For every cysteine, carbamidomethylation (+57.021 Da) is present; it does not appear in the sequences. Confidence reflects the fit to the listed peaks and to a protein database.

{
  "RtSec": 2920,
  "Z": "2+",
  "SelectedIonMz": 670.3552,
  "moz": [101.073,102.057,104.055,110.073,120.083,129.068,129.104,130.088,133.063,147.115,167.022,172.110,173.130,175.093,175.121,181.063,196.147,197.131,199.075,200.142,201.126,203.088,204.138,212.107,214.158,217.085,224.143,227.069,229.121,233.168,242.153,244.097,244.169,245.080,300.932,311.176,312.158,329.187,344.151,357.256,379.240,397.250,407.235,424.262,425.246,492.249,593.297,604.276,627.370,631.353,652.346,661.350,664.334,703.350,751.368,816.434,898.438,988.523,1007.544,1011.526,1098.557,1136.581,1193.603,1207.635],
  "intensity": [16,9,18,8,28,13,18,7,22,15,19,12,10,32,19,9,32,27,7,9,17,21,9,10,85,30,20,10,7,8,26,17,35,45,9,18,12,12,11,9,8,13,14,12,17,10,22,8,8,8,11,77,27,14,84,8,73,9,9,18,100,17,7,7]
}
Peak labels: 175.121: y1, 492.249: y4, 593.297: y5, 664.334: y6, 751.368: y7, 898.438: y8, 1011.526: y9, 1098.557: y10, 242.153: b2, 329.187: b3, 224.143: b2-H2O, 311.176: b3-H2O, 312.158: b3-NH3, 424.262: b4-H2O, 425.246: b4-NH3, 101.073: a1, 214.158: a2, 661.350: prec-H2O++, 173.130: IS-CO internal, 199.075: SE-H2O internal, 201.126: IS internal, 217.085: SE internal, 102.057: imm. E, 120.083: imm. F
Rank 1: QISLFSATTSER (99%)
Modified residues: none; Molecular formula: C57H94N16O21; Theoretical neutral mass: 1338.6779 Da; Intensity explained: 57%; Bond coverage: 8 of 11

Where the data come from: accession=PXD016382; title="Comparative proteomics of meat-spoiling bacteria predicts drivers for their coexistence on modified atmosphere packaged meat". Recorded for this sample: material: bacterial cells; medium: meat simulation medium; time: exponential growth phase. The protein sample was treated with trypsin for digestion. MS/MS on Q Exactive HF-X, fragmentation by HCD.